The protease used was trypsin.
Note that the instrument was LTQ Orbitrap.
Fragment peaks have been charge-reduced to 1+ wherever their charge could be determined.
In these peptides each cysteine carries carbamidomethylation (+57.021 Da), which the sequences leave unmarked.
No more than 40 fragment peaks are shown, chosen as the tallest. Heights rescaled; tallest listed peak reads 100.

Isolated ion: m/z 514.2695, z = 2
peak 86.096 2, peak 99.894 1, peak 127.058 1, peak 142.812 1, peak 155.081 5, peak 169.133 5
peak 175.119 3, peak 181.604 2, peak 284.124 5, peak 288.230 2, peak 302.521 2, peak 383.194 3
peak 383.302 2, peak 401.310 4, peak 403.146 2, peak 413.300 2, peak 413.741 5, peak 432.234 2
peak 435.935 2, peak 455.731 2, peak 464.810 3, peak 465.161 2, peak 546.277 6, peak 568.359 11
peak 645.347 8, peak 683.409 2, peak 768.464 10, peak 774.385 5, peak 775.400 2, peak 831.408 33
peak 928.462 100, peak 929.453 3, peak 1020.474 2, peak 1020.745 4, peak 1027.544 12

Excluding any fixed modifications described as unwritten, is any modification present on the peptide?
No modification to report.

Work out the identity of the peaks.
175.119 y1 | 432.234 y3 | 546.277 y4 | 645.347 y5 | 774.385 y6 | 831.408 y7 | 928.462 y8 | 383.194 b4 | 455.731 y8-H2O^2 | 169.133 a2 | 155.081 int PG | 284.124 int PGE

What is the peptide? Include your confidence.
VPGEVNAWR
Confidence in the match: 0.99

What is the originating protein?
Flagellar hook protein FlgE (flgE, F7IUZ4), residues 224 to 232.